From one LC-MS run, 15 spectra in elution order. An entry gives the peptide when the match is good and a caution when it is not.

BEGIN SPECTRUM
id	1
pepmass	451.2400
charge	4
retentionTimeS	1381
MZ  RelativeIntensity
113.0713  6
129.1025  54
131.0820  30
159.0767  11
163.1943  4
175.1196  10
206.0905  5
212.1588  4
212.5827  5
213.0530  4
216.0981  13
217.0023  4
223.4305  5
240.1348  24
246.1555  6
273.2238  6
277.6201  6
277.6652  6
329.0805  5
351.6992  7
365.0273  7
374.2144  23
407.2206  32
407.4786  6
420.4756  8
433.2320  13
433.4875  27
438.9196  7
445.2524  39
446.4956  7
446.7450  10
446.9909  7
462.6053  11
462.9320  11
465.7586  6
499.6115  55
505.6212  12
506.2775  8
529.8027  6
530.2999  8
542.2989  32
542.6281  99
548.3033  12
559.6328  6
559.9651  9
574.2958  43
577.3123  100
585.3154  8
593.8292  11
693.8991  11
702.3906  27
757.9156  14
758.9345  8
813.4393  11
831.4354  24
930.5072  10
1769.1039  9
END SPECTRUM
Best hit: ASQ[Deamidated]EAKQKVEKEAQAR, 0.90; alternatively ASQEAKQKVEKEAQAR isolated at M+1, 0.05
Deamidation and a 13C precursor both add about 1 Da.
What each peak is for the leading candidate: 131.0820 (a2), 159.0767 (b2), 175.1196 (y1), 246.1555 (y2), 351.6992 (y6^2), 374.2144 (y3), 407.2206 (y7-H2O^2), 438.9196 (y11^3), 445.2524 (y4), 446.7450 (p-H2O^4), 446.9909 (p-NH3^4), 462.6053 (y12^3), 465.7586 (y8^2), 505.6212 (y13^3), 529.8027 (y9^2), 530.2999 (y9^2 13C), 574.2958 (y5), 585.3154 (y10-NH3^2), 593.8292 (y10^2), 702.3906 (y6), 757.9156 (y13^2), 813.4393 (y14-H2O^2), 831.4354 (y7), 930.5072 (y8)

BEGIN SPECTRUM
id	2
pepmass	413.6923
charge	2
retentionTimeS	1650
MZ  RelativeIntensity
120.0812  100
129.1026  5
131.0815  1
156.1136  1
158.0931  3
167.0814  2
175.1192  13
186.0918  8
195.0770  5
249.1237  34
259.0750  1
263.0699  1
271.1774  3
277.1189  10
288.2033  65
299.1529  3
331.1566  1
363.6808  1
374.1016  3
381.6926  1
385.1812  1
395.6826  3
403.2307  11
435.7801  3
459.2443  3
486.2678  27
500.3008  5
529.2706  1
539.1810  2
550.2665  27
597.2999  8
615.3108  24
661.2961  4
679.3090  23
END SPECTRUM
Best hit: FEM[Oxidation]DLR, 0.99
What each peak is: 120.0812 (imm(F)), 158.0931 (y1-NH3), 175.1192 (y1), 249.1237 (a2), 263.0699 (int. M[Oxidation]D), 271.1774 (y2-NH3), 277.1189 (b2), 288.2033 (y2), 331.1566 (y5-H2O^2), 381.6926 (p-CH4SO^2), 403.2307 (y3), 486.2678 (y4-CH4SO), 539.1810 (b4), 550.2665 (y4), 615.3108 (y5-CH4SO), 661.2961 (y5-H2O), 679.3090 (y5)

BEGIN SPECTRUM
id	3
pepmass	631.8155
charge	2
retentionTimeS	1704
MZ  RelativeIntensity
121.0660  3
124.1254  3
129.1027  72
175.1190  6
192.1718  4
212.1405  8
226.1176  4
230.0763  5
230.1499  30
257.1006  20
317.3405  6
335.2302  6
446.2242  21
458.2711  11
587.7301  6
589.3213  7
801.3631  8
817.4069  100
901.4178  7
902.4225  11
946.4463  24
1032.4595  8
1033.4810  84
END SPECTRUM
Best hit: TKSQ[Deamidated]PMMPVSR, 0.99
What each peak is: 175.1190 (y1), 212.1405 (b2-H2O), 230.1499 (b2), 446.2242 (b4), 458.2711 (y4), 817.4069 (y7), 946.4463 (y8), 1033.4810 (y9)

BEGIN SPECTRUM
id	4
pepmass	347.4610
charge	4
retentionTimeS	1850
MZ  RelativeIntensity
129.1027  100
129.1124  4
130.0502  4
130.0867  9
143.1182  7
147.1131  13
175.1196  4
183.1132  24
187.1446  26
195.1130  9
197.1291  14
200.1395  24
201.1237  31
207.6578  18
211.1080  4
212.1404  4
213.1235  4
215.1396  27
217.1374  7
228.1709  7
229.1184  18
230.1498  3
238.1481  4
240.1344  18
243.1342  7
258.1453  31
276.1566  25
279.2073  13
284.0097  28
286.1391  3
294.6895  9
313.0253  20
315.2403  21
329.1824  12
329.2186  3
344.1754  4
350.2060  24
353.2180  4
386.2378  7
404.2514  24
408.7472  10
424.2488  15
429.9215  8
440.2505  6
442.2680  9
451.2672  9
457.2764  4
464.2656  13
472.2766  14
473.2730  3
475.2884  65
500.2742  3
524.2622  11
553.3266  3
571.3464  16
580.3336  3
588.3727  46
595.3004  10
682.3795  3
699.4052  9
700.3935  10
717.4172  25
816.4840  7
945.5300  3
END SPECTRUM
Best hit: VKTLEVEIAKEK, 0.99
What each peak is: 129.1027 (y1-H2O), 130.0867 (y1-NH3), 147.1131 (y1), 187.1446 (int. TL-CO), 197.1291 (int. TL-H2O), 200.1395 (int. AK), 201.1237 (int. EV-CO), 211.1080 (int. EV-H2O), 212.1404 (int. KT-H2O), 215.1396 (int. TL), 228.1709 (b2), 229.1184 (int. EV), 230.1498 (int. KT), 238.1481 (y4^2), 243.1342 (int. LE), 258.1453 (y2-H2O), 276.1566 (y2), 294.6895 (y5^2), 329.1824 (int. AKE), 329.2186 (b3), 350.2060 (y6-H2O^2), 386.2378 (y3-H2O), 404.2514 (y3), 408.7472 (y7^2), 429.9215 (y11^3), 442.2680 (int. EIAK), 457.2764 (y4-H2O), 464.2656 (y8-H2O^2), 472.2766 (int. KTLE), 475.2884 (y4), 571.3464 (b5), 580.3336 (y10^2), 588.3727 (y5), 699.4052 (y6-H2O), 700.3935 (y6-NH3), 717.4172 (y6), 816.4840 (y7), 945.5300 (y8)

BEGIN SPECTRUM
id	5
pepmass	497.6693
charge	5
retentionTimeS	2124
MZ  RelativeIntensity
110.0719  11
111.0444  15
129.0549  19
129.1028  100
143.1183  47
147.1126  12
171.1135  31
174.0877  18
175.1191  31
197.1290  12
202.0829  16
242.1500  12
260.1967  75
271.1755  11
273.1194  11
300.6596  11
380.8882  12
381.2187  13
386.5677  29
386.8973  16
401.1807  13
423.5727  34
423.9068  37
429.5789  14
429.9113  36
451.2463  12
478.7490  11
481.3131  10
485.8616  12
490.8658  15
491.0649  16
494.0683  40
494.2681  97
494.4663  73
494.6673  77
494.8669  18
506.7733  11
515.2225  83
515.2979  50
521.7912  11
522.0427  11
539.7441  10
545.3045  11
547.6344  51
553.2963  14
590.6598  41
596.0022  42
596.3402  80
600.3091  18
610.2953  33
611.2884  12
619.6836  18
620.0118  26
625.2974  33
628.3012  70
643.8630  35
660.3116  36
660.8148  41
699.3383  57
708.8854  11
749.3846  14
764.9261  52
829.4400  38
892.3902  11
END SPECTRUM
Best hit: ERDNLAKELEEKKREAEQLR, 0.99
What each peak is: 175.1191 (y1), 242.1500 (int. QL), 271.1755 (y2-NH3), 386.5677 (y9^3), 401.1807 (b3), 429.5789 (y10^3), 451.2463 (y7^2), 478.7490 (b8^2), 494.0683 (p-H2O^5), 494.2681 (p-NH3^5), 494.4663 (p-NH3^5 13C), 494.6673 (p-NH3^5 13C2), 494.8669 (p-NH3^5 13C3), 506.7733 (y8-NH3^2), 515.2225 (b4), 515.2979 (y8^2), 545.3045 (y4), 553.2963 (y13^3), 596.0022 (y14^3), 596.3402 (y14^3 13C), 600.3091 (a5), 610.2953 (b5-H2O), 611.2884 (b5-NH3), 619.6836 (y15^3), 628.3012 (b5), 643.8630 (y10^2), 699.3383 (b6), 764.9261 (y12^2), 829.4400 (y13^2)

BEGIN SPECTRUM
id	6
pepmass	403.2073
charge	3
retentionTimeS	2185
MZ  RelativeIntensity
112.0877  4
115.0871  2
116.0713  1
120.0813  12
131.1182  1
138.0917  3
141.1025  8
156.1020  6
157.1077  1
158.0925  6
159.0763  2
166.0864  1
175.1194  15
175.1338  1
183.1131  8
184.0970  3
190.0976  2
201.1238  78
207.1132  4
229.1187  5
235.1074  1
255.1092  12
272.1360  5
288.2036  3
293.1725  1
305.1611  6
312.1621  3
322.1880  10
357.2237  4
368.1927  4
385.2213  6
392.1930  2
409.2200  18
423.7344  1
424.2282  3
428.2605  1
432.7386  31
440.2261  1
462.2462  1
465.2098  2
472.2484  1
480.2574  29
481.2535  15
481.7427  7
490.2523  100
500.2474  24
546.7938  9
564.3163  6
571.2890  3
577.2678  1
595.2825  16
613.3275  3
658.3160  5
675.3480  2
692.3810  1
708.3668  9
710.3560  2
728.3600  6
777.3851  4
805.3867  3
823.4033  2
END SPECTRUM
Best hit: DLDRIN[Deamidated]ASFR, 0.99
What each peak is: 112.0877 (imm(R-NH3)), 120.0813 (imm(F)), 157.1077 (y1-H2O), 158.0925 (y1-NH3), 159.0763 (int. AS), 175.1194 (y1), 201.1238 (a2), 207.1132 (int. SF-CO), 229.1187 (b2), 235.1074 (int. SF), 272.1360 (int. DR), 305.1611 (y2-NH3), 322.1880 (y2), 385.2213 (int. LDR), 392.1930 (y3-NH3), 409.2200 (y3), 423.7344 (y7-H2O^2), 424.2282 (y7-NH3^2), 432.7386 (y7^2), 462.2462 (y4-H2O), 480.2574 (y4), 481.7427 (y8-NH3^2), 490.2523 (y8^2), 500.2474 (b4), 546.7938 (y9^2), 577.2678 (y5-H2O), 595.2825 (y5), 613.3275 (b5), 708.3668 (y6), 728.3600 (b6)

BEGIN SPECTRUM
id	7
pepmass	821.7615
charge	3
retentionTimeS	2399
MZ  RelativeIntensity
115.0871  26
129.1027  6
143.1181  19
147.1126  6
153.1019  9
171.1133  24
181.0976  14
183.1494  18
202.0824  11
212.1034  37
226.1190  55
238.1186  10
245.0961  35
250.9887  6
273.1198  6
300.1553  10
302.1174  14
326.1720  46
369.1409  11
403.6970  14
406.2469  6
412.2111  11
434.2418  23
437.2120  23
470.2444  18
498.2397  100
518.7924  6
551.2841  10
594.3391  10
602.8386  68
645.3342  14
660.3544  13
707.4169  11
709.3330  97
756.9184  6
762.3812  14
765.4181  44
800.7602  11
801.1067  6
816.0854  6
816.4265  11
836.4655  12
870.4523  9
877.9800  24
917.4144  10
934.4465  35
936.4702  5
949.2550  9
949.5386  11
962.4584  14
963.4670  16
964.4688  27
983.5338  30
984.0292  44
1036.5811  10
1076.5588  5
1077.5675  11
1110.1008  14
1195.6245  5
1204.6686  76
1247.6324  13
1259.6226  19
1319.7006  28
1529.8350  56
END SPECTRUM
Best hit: PM[Oxidation]GPVPNPQPIDPASLEEFKRK, 0.99
What each peak is: 129.1027 (y1-H2O), 147.1126 (y1), 181.0976 (b2-CH4SO), 212.1034 (int. PN), 226.1190 (int. PQ), 238.1186 (b3-CH4SO), 245.0961 (b2), 302.1174 (b3), 326.1720 (int. PID), 434.2418 (b5-CH4SO), 437.2120 (int. PNPQ), 470.2444 (a5), 498.2397 (b5), 518.7924 (y8^2), 551.2841 (int. PQPID), 602.8386 (y10^2), 645.3342 (b7-CH4SO), 660.3544 (y11^2), 707.4169 (y5), 709.3330 (b7), 756.9184 (y13-NH3^2), 765.4181 (y13^2), 816.0854 (p-NH3^3), 816.4265 (p-NH3^3 13C), 836.4655 (y6), 870.4523 (b9-CH4SO), 877.9800 (y15^2), 917.4144 (b9-NH3), 934.4465 (b9), 949.5386 (y7), 983.5338 (y17^2), 984.0292 (y17^2 13C), 1036.5811 (y8), 1110.1008 (y20^2), 1204.6686 (y10), 1259.6226 (b12), 1319.7006 (y11), 1529.8350 (y13)

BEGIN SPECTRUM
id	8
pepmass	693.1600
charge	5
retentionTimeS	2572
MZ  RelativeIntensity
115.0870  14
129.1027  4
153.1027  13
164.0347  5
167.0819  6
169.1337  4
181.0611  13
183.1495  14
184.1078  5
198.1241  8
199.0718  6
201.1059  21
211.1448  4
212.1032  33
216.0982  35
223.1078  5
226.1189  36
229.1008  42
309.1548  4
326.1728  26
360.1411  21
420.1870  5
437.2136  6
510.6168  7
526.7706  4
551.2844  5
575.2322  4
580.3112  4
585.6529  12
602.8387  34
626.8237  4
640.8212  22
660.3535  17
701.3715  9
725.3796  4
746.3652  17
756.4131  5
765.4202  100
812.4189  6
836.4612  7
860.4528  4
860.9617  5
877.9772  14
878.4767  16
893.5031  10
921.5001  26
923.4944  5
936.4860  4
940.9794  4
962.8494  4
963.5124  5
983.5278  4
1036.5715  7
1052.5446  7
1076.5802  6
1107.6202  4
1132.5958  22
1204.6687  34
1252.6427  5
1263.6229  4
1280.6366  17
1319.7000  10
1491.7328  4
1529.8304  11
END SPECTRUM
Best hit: SQPMMPVSRPMGPVPNPQPIDPASLEEFKRK isolated at M+1, 0.90
What each peak is: 129.1027 (y1-H2O), 199.0718 (b2-NH3), 216.0982 (b2), 309.1548 (int. PNP), 326.1728 (int. PID), 360.1411 (int. PMM), 437.2136 (int. PNPQ), 510.6168 (y13^3), 551.2844 (int. PQPID), 575.2322 (b5), 585.6529 (y15^3), 602.8387 (y10^2), 660.3535 (y11^2), 756.4131 (y13-H2O^2), 765.4202 (y13^2), 836.4612 (y6), 877.9772 (y15^2), 878.4767 (y15^2 13C), 962.8494 (y26^3), 983.5278 (y17^2), 1036.5715 (y8), 1107.6202 (y9), 1204.6687 (y10), 1319.7000 (y11), 1529.8304 (y13)

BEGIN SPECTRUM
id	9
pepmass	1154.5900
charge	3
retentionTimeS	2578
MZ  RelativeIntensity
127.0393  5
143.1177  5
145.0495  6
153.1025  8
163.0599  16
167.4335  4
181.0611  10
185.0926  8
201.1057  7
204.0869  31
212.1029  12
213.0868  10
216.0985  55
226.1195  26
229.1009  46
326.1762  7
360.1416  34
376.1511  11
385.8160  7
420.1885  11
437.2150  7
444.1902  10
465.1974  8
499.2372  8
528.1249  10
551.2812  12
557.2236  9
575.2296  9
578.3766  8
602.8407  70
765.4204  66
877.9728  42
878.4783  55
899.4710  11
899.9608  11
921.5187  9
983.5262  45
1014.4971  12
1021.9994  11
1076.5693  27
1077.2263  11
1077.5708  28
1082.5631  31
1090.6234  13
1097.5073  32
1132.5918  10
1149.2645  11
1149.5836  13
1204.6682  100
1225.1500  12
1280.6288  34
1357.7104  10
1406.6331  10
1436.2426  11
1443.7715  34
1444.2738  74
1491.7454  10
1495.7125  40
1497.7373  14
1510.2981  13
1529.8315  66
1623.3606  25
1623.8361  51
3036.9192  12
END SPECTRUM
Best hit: SQPMMPVSRPMGPVPNPQPIDPASLEEFKRK isolated at M+1, 0.90
What each peak is: 185.0926 (int. DP-CO), 201.1057 (int. PM-CO), 212.1029 (int. PN), 213.0868 (int. DP), 216.0985 (b2), 226.1195 (int. QP), 229.1009 (int. PM), 360.1416 (int. PMM), 437.2150 (int. PNPQ), 444.1902 (b4), 499.2372 (b9-NH3^2), 551.2812 (int. PQPID), 557.2236 (b5-H2O), 575.2296 (b5), 578.3766 (y4), 602.8407 (y10^2), 765.4204 (y13^2), 877.9728 (y15^2), 878.4783 (y15^2 13C), 983.5262 (y17^2), 1014.4971 (b9), 1082.5631 (y29^3), 1204.6682 (y10), 1443.7715 (y26^2), 1444.2738 (y26^2 13C), 1495.7125 (b14), 1529.8315 (y13), 1623.3606 (y29^2)

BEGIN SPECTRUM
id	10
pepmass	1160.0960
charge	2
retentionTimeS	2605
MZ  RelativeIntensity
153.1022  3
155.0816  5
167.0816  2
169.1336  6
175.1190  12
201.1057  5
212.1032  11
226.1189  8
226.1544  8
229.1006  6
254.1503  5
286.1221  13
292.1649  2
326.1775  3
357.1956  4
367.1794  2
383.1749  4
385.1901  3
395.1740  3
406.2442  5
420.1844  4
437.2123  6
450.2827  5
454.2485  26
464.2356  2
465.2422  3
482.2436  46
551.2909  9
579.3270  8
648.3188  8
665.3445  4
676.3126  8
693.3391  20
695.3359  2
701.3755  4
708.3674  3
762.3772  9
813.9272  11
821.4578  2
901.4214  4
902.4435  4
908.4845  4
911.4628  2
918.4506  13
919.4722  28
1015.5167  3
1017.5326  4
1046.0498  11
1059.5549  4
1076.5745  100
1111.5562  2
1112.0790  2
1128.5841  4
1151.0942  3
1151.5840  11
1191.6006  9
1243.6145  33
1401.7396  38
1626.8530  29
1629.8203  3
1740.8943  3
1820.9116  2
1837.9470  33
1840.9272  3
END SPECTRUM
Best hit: PMGPVPNPQPIDPASLEEFKR, 0.99
What each peak is: 155.0816 (int. GP), 175.1190 (y1), 201.1057 (a2), 212.1032 (int. PN), 226.1189 (int. PQ), 229.1006 (b2), 254.1503 (int. GPV), 286.1221 (b3), 383.1749 (b4), 385.1901 (int. MGPV), 437.2123 (int. PNPQ), 450.2827 (y3), 454.2485 (a5), 464.2356 (b5-H2O), 482.2436 (b5), 579.3270 (y4), 665.3445 (a7), 676.3126 (b7-NH3), 693.3391 (b7), 701.3755 (y12^2), 708.3674 (y5), 813.9272 (y14^2), 821.4578 (y6), 901.4214 (b9-NH3), 908.4845 (y7), 918.4506 (b9), 919.4722 (y16^2), 1017.5326 (y18^2), 1046.0498 (y19^2), 1059.5549 (y9-NH3), 1076.5745 (y9), 1128.5841 (b11), 1151.0942 (p-H2O^2), 1151.5840 (p-NH3^2), 1191.6006 (y10), 1243.6145 (b12), 1401.7396 (y12), 1626.8530 (y14), 1820.9116 (y16-NH3), 1837.9470 (y16)

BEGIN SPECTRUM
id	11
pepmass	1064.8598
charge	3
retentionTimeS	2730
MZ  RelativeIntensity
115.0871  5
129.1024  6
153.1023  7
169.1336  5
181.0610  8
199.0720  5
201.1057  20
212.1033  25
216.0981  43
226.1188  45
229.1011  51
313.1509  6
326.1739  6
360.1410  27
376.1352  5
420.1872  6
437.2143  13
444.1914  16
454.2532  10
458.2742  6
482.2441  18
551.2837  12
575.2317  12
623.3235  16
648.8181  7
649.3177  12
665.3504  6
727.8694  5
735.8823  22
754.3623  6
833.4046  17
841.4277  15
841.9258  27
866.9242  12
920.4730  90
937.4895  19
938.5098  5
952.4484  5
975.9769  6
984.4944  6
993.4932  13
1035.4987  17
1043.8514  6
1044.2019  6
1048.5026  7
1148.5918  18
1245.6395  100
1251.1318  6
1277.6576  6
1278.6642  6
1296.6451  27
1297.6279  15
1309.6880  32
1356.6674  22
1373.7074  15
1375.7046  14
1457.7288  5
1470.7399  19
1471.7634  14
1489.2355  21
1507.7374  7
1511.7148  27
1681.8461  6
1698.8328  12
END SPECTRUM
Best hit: SQPMMPVSRPM[Oxidation]GPVPNPQPIDPASLEEFK, 0.90
What each peak is: 129.1024 (y1-H2O), 199.0720 (b2-NH3), 201.1057 (int. PM-CO), 212.1033 (int. PN), 216.0981 (b2), 226.1188 (int. QP), 229.1011 (int. PM), 313.1509 (b3), 326.1739 (int. PID), 360.1410 (int. PMM), 437.2143 (int. PNPQ), 444.1914 (b4), 551.2837 (int. PQPID), 575.2317 (b5), 623.3235 (y11^2), 665.3504 (y5), 735.8823 (y13^2), 841.4277 (y15^2), 841.9258 (y15^2 13C), 920.4730 (y8), 1035.4987 (y9), 1148.5918 (y10), 1245.6395 (y11), 1356.6674 (y12-NH3), 1373.7074 (y12), 1470.7399 (y13), 1489.2355 (y27^2), 1511.7148 (b14), 1681.8461 (y15)

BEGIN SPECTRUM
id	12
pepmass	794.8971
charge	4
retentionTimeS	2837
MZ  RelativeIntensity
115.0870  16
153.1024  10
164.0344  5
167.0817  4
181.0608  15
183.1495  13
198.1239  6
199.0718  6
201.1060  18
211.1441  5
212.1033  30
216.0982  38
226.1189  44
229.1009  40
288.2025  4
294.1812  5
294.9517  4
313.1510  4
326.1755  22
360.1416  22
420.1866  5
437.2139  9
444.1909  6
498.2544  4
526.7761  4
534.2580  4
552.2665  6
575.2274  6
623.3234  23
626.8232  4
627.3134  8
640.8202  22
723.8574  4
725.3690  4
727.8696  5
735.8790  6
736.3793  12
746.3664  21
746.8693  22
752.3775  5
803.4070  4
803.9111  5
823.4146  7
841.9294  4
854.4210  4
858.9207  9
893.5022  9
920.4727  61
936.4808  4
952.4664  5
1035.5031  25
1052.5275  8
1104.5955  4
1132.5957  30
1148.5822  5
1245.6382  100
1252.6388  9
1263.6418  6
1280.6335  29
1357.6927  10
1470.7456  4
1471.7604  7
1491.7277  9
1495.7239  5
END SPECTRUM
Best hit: SQPMMPVSRPMGPVPNPQPIDPASLEEFK, 0.99
What each peak is: 199.0718 (b2-NH3), 216.0982 (b2), 294.1812 (y2), 313.1510 (b3), 360.1416 (int. PMM), 437.2139 (int. PNPQ), 444.1909 (b4), 498.2544 (int. PASLE), 534.2580 (y4-H2O), 552.2665 (y4), 575.2274 (b5), 623.3234 (y11^2), 735.8790 (y13^2), 752.3775 (y6), 823.4146 (y7), 920.4727 (y8), 1035.5031 (y9), 1148.5822 (y10), 1245.6382 (y11), 1470.7456 (y13), 1471.7604 (y13 13C), 1495.7239 (b14)

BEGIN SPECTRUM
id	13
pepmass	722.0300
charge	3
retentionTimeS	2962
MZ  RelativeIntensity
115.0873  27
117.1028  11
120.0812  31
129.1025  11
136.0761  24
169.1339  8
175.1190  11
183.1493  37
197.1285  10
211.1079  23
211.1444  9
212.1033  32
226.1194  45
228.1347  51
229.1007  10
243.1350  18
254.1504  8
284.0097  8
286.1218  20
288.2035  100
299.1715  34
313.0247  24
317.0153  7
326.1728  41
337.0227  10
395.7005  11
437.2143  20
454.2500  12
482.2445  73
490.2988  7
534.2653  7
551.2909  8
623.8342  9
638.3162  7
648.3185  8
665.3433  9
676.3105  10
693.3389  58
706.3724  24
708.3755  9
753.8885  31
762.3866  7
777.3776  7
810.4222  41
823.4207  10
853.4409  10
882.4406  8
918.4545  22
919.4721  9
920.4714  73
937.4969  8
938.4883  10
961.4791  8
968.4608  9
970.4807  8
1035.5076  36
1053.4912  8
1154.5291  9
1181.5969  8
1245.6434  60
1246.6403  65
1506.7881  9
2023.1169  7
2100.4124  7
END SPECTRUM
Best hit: PMGPVPNPQPIDPASLEEFK isolated at M+1, 0.90
What each peak is: 120.0812 (imm(F)), 129.1025 (y1-H2O), 229.1007 (b2), 254.1504 (int. GPV), 286.1218 (b3), 326.1728 (int. PID), 437.2143 (int. PNPQ), 454.2500 (a5), 482.2445 (b5), 534.2653 (int. PNPQP), 648.3185 (y5-NH3), 665.3433 (y5), 676.3105 (b7-NH3), 693.3389 (b7), 823.4207 (y7), 882.4406 (y16-NH3^2), 918.4545 (b9), 920.4714 (y8), 1035.5076 (y9), 1245.6434 (y11), 1246.6403 (y11 13C)

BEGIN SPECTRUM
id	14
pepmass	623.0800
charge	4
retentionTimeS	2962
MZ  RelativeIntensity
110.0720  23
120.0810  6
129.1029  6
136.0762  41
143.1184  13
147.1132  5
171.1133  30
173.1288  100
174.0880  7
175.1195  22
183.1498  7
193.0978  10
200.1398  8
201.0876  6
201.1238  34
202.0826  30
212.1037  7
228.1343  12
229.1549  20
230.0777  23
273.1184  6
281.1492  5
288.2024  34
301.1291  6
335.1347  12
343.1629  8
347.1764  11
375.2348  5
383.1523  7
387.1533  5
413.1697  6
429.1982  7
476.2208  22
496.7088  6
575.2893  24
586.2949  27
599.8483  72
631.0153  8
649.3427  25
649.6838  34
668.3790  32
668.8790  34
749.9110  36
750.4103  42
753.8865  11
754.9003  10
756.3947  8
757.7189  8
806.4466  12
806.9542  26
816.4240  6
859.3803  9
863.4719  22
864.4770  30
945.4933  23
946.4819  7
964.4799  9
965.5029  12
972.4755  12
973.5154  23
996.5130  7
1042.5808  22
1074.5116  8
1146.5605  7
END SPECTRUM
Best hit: SLDNLGYNLYHPLGSELASIRR isolated at M+1, 0.90
What each peak is: 110.0720 (imm(H)), 136.0762 (imm(Y)), 143.1184 (int. LG-CO), 171.1133 (int. LG), 173.1288 (a2), 175.1195 (y1), 200.1398 (int. NL-CO), 201.1238 (b2), 202.0826 (int. DN-CO), 228.1343 (int. NL), 230.0777 (int. DN), 301.1291 (int. YH), 335.1347 (int. GYN), 343.1629 (int. LDN), 413.1697 (b4-NH3), 599.8483 (y11^2), 649.3427 (y17^3), 668.3790 (y12^2), 668.8790 (y12^2 13C), 749.9110 (y13^2), 750.4103 (y13^2 13C), 806.4466 (y14^2), 806.9542 (y14^2 13C), 863.4719 (y15^2), 972.4755 (b9-H2O), 973.5154 (y17^2)

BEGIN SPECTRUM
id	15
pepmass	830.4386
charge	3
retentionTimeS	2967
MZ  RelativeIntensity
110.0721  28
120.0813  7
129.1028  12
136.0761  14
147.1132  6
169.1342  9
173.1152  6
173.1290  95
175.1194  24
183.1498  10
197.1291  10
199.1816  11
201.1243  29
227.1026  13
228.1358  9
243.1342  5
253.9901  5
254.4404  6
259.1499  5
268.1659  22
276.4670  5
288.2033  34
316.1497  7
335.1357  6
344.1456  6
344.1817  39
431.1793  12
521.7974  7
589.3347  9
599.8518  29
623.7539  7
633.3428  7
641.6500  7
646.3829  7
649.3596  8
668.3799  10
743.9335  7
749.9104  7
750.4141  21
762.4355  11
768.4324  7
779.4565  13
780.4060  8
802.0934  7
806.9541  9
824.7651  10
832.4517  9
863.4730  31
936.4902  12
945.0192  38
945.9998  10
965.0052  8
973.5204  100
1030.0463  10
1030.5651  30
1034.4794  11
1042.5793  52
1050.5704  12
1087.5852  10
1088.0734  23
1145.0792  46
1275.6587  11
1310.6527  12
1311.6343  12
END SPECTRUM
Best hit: SLDN[Deamidated]LGYNLYHPLGSELASIRR, 0.75; alternatively SLDNLGYNLYHPLGSELASIRR isolated at M+1, 0.15
Deamidation and a 13C precursor both add about 1 Da.
What each peak is for the leading candidate: 110.0721 (imm(H)), 136.0761 (imm(Y)), 173.1290 (a2), 175.1194 (y1), 201.1243 (b2), 228.1358 (int. NL), 243.1342 (int. EL), 268.1659 (int. PLG), 316.1497 (b3), 335.1357 (int. GYN), 344.1456 (int. LDN[Deamidated]), 431.1793 (b4), 599.8518 (y11^2), 668.3799 (y12^2), 749.9104 (y13^2), 824.7651 (p-NH3^3), 863.4730 (y15^2), 936.4902 (y16-NH3^2), 945.0192 (y16^2), 965.0052 (y17-NH3^2), 973.5204 (y17^2), 1030.0463 (y18^2), 1087.5852 (y19^2), 1145.0792 (y20^2)

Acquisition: The sample originates from Homo sapiens. Protein cleavage by trypsin. Dissociation method: HCD.